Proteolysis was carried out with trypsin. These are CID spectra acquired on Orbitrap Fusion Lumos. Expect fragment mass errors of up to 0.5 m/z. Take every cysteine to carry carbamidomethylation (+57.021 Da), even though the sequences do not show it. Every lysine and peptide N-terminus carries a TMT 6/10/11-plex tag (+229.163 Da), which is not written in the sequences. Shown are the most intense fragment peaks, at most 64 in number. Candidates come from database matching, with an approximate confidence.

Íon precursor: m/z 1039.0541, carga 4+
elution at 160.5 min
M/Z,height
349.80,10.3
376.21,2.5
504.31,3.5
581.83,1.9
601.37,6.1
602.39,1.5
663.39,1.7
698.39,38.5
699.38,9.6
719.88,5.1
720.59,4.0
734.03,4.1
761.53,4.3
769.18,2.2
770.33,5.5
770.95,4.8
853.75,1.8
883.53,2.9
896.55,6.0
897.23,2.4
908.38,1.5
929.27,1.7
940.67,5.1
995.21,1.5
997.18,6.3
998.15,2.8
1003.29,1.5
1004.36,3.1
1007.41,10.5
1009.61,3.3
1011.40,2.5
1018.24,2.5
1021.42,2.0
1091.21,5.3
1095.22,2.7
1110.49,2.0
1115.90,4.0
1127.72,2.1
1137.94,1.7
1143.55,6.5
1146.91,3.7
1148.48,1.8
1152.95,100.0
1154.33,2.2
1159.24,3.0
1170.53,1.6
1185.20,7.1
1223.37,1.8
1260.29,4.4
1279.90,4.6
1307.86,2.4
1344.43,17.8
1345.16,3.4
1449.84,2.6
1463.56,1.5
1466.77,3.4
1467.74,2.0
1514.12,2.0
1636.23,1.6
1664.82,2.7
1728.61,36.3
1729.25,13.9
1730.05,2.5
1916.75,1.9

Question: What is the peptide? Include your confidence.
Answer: RPDQIHSVYITPGADLPVQGALEPLEEDGQPPGAK 0.99

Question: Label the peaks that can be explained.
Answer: y1+ +K at 376.21 | y3+ +GA at 504.31 | y4+ +P at 601.37 | y5+ +P at 698.39 | y5++ at 349.80 | y7+ +GQ at 883.53 | y9+ +ED at 1127.72 | y12+ +PLE at 1466.77 | y12++ at 734.03 | y31+++ at 1143.55 | b10++ at 719.88 | b11++ +T at 770.33 | b15++ at 940.67 | b16++ +L at 997.18 | b18++ +PV at 1095.22 | b19++ +Q at 1159.24 | b22++ +GAL at 1279.90 | b23++ +E at 1344.43 | b26++ +PLE at 1514.12 | b30++ at 1728.61 | b30+++ at 1152.95 | y4+ M+1 at 602.39 | y5+ M+1 at 699.38 | y12+ M+1 at 1467.74